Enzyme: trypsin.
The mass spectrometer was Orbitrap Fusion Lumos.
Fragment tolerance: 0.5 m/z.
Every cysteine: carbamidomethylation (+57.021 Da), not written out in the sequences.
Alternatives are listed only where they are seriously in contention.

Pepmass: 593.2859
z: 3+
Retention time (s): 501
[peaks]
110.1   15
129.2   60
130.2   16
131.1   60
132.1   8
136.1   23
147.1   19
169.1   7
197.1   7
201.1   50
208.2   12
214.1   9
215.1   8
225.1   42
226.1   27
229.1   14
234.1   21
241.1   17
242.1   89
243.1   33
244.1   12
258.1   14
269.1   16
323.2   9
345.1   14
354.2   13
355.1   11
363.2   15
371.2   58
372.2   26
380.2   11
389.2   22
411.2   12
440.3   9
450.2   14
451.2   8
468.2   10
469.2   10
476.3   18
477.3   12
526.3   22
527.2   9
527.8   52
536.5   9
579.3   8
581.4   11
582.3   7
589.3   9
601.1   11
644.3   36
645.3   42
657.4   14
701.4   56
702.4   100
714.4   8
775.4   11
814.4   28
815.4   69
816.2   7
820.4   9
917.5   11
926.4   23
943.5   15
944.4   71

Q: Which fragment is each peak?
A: y1 at 147.1, y4 at 389.2, y5 at 526.3, y6 at 657.4, y7 at 820.4, y10^2 at 589.3, y13^2 at 775.4, b2 at 229.1, b5 at 601.1, b6 at 714.4, b14^2 at 816.2, y1-18 at 129.2, y2-17 at 258.1, y4-18 at 371.2, a2 at 201.1, H immonium at 110.1, Y immonium at 136.1, y5 13C at 527.2

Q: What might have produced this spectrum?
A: DLDKELDEYMHGGKK [secure, 99%]

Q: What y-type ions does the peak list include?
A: y1, y4, y5, y6, y7, y10 and y13.

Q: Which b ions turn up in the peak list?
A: b2, b5, b6 and b14.